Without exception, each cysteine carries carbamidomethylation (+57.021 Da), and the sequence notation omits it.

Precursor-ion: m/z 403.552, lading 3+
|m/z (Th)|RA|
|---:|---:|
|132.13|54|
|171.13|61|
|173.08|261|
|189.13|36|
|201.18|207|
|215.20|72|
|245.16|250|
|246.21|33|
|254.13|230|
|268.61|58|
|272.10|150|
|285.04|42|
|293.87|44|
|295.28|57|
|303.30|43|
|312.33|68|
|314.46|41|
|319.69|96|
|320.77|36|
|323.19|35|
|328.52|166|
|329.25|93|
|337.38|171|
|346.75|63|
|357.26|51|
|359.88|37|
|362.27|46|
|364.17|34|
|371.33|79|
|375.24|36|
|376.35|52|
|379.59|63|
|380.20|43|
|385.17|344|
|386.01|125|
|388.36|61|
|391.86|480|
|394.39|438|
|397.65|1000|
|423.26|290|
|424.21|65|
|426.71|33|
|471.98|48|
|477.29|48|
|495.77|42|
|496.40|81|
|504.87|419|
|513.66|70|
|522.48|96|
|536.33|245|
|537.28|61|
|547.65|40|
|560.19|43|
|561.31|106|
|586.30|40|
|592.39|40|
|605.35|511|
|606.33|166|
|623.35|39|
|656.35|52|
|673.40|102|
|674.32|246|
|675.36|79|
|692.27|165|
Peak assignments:
| m/z | ion |
|---|---|
| 173.08 | a2 |
| 201.18 | b2 |
| 312.33 | y5++ |
| 329.25 | a3 |
| 337.38 | b6++ |
| 357.26 | b3 |
| 397.65 | precursor-H2O+++ |
| 423.26 | y3 |
| 424.21 | y3 isotope |
| 504.87 | y8++ |
| 522.48 | b9++ |
| 536.33 | y4 |
| 537.28 | y4 isotope |
| 561.31 | y9++ |
| 586.30 | b5 |
| 623.35 | y5 |
| 673.40 | b6 |
Shortlist:
#1 SLRN[Deamidated]NSLRTF [0.50]
#2 SLRNN[Deamidated]SLRTF [0.45]
Taxon: Homo sapiens
Measured neutral mass: 1207.634 Da

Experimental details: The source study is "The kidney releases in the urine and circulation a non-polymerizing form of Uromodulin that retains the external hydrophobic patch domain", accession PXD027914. The sample analysed here came from Homo sapiens. Sample conditions: method: Orbitrap Fusion Lumos, chymotrypsin digest, CID. The digest was prepared with chymotrypsin. For these spectra the fragmentation method was CID. Expect fragment mass errors of up to 0.5 m/z.